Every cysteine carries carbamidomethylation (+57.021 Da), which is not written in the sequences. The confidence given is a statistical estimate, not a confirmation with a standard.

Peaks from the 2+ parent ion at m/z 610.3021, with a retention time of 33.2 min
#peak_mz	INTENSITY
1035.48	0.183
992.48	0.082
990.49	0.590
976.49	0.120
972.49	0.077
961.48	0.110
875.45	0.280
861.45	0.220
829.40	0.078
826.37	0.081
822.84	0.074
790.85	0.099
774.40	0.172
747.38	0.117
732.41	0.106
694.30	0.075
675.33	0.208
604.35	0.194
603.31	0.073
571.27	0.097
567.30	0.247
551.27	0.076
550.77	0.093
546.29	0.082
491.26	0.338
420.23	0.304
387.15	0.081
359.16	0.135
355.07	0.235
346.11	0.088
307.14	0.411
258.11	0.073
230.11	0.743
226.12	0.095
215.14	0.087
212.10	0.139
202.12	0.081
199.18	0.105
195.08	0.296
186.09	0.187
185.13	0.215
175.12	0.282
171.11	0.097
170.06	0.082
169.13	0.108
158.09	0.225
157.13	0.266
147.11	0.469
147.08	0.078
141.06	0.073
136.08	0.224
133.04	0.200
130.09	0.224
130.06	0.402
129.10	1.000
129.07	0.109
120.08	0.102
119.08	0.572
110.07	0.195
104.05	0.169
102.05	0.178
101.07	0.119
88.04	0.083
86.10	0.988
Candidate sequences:
1. TQEEQLALCK, secure, 99%
Mods: only the fixed ones
Chemical formula: C50H86N14O19S
Matched intensity: 49%
Backbone bonds with an ion: 8 of 9
Residues the ladder does not order: T1-Q2
Labelled peaks: {"y1": 147.11, "y2": 307.14, "y3": 420.23, "y4": 491.26, "y5": 604.35, "y6": 732.41, "y7": 861.45, "y8": 990.49, "b2": 230.11, "b3": 359.16, "y1-H2O": 129.10, "y1-NH3": 130.09, "y9-H2O^2": 550.77, "y9-NH3^2": 551.27, "b2-H2O": 212.10, "a2": 202.12, "L/I immonium": 86.10, "Q immonium": 101.07, "E immonium": 102.05, "C(cam) immonium": 133.04}

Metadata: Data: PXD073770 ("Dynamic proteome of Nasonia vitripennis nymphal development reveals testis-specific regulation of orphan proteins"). Taxonomy: Nasonia vitripennis. enzyme=trypsin. Mass spectrometer used: Q Exactive HF.